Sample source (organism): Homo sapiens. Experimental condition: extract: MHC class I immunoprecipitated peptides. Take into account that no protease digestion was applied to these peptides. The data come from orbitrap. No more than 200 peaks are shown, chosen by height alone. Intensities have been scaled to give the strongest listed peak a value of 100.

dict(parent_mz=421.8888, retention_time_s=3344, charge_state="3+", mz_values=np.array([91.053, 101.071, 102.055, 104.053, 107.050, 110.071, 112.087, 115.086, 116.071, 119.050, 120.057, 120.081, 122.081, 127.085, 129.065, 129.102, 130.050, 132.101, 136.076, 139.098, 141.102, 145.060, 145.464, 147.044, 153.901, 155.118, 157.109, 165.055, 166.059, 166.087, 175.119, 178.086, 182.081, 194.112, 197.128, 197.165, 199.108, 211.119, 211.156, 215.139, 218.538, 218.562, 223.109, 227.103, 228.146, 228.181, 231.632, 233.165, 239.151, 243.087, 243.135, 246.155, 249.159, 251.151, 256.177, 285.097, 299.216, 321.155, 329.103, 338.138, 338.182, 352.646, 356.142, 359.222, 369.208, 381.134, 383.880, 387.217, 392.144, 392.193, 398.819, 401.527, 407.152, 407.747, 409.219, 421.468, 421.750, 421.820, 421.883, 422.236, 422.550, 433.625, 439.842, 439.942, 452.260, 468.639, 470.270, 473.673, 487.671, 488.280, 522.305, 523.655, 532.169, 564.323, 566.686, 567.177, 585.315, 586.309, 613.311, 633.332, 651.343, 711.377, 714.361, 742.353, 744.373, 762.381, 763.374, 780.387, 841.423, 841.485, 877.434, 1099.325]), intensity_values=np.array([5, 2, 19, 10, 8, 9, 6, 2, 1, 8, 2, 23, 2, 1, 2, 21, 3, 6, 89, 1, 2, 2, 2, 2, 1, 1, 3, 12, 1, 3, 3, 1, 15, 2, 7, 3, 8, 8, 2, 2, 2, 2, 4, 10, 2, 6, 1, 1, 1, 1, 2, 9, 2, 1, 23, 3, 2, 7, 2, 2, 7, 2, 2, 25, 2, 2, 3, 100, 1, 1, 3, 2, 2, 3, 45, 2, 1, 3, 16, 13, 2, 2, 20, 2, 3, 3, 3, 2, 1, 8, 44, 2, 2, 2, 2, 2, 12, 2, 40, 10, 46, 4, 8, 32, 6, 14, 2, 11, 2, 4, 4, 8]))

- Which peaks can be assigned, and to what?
  182.081 → y1
338.182 → y2
409.219 → y3
522.305 → y4
651.343 → y5
780.387 → y6
877.434 → y7
256.177 → b2
387.217 → b3
194.112 → b3++
613.311 → b5
742.353 → b6
321.155 → y2-NH3
392.193 → y3-NH3
633.332 → y5-H2O
762.381 → y6-H2O
239.151 → b2-NH3
120.081 → b2-NH3++
369.208 → b3-H2O
228.181 → a2
359.222 → a3
585.315 → a5
714.361 → a6
199.108 → internal PE-CO
215.139 → internal EI-CO
227.103 → internal PE
228.146 → internal AR
243.135 → internal EI
356.142 → internal PEE
470.270 → internal EIAR
102.055 → imm(E)
104.053 → imm(M)
112.087 → imm(R-NH3)
136.076 → imm(Y)

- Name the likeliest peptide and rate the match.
  - RVMPEEIARY, near certain

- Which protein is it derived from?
  Oxidative stress-induced growth inhibitor 2 (OSGIN2, Q9Y236), residues 169 to 178.

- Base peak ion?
  The peak at m/z 387.217 is the ion b3, which here means the first 3 residues (RVM), charge 1+.

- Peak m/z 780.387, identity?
  m/z 780.387: y6, the last 6 residues (EEIARY), charge 1+.